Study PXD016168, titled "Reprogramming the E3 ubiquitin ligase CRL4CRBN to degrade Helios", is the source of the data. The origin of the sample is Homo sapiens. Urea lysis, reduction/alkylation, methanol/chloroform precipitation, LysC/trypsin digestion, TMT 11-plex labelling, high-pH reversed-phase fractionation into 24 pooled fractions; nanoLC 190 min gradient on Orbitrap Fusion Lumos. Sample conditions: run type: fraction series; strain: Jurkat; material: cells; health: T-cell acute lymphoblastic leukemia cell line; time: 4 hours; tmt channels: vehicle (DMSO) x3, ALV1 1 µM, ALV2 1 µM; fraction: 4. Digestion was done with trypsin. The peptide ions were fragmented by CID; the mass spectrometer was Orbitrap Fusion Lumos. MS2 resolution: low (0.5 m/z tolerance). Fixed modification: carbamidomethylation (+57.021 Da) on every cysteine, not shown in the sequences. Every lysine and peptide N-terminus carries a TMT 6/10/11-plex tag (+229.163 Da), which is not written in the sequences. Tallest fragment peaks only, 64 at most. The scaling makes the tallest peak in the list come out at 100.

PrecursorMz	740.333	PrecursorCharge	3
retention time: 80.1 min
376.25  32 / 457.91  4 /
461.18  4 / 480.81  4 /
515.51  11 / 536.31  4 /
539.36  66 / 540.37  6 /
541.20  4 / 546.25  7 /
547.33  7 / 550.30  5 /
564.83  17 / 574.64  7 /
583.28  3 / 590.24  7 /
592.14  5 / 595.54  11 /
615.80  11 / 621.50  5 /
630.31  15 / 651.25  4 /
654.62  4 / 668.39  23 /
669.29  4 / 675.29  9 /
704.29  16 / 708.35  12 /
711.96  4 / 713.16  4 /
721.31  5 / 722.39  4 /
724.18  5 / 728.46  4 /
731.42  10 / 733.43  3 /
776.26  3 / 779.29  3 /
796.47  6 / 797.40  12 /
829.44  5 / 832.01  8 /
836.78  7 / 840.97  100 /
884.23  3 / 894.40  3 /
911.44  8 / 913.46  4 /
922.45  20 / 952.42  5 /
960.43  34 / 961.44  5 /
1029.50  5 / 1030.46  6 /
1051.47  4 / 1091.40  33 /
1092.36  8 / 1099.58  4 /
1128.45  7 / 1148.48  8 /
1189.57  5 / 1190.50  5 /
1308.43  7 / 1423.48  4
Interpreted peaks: y1 +K (376.25), y2 +Y (539.36), y3 +E (668.39), y4 +Q (796.47), y5 +D (911.44), y6^2+ +C (536.31), y7 +G (1128.45), y7^2+ (564.83), y8^2+ +M (630.31), y9^2+ +Y (711.96), b5 (797.40), b6 +Y (960.43), b7 +M (1091.40), b7^2+ (546.25), b8 +G (1148.48), b9 +C (1308.43), b10 +D (1423.48), b11^2+ +Q (776.26), b12^2+ +E (840.97), y5-NH3 (894.40), b4-H2O (708.35), b12-H2O^2+ (832.01), a3 (583.28), y2 iso1 (540.37), y3 iso1 (669.29), b6 iso1 (961.44), b7 iso1 (1092.36)
Best match: FM(ox)SDAYMGCDQEYK
Confidence: 99%
Modifications: oxidation on M2 | Calculated mass: 2217.9787 Da | Bond coverage: 9 of 13 | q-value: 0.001 | From protein: U5 small nuclear ribonucleoprotein 200 kDa helicase (SNRNP200, O75643) | Position in protein: 2108-2121 | Species: Homo sapiens | Termini: one end was not made by the enzyme